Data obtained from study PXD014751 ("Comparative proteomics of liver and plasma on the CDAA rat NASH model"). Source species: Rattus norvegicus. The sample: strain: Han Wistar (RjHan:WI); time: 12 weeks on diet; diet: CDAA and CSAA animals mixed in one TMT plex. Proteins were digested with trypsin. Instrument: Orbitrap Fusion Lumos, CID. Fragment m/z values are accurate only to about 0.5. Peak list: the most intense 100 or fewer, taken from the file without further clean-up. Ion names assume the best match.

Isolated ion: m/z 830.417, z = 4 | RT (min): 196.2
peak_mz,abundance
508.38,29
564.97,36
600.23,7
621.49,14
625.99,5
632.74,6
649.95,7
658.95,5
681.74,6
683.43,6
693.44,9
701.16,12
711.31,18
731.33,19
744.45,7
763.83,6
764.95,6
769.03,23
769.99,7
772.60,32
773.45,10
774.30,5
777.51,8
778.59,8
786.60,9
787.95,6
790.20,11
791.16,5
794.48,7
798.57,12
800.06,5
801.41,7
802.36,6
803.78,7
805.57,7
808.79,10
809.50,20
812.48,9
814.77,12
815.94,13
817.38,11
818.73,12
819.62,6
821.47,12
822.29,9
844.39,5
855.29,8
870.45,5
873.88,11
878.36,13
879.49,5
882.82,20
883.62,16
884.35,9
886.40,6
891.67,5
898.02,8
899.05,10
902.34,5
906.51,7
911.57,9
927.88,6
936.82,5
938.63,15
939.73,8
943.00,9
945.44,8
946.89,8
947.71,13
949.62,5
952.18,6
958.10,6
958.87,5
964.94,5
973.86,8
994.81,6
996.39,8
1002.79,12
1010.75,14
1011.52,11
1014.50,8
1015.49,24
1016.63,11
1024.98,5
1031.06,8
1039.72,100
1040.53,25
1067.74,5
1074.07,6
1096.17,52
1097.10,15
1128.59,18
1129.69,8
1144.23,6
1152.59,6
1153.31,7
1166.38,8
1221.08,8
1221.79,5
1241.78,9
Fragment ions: y5 at 621.49; y7 at 878.36; y12++ at 711.31; y18++ at 1039.72; y19++ at 1096.17; y20++ at 1152.59; b3 at 600.23; b5 at 772.60; b7 at 1015.49; b8 at 1128.59; b8++ at 564.97; b9 at 1241.78; b6-NH3 at 812.48; y13++ or y20+++ at 769.03; y15++ or b14-H2O++ at 882.82; b5 isotope at 773.45; y7 isotope at 879.49; b7 isotope at 1016.63; b8 isotope at 1129.69
Proposed sequence: [TMT6plex]-LQETAGWLLGQQLDDGSFHDPC[Carbamidomethyl]PVIHR (confidence 99%)
PTMs: a TMT 6/10/11-plex tag on the N-terminus and carbamidomethylation on C22
Chemical formula: C144[13C]4H225N40[15N]O44S
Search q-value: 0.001
Stretches of unproven order: L1-E3, T4-A5, G6-W7, G10-D15, G16-D20, P21-C22, P23-R27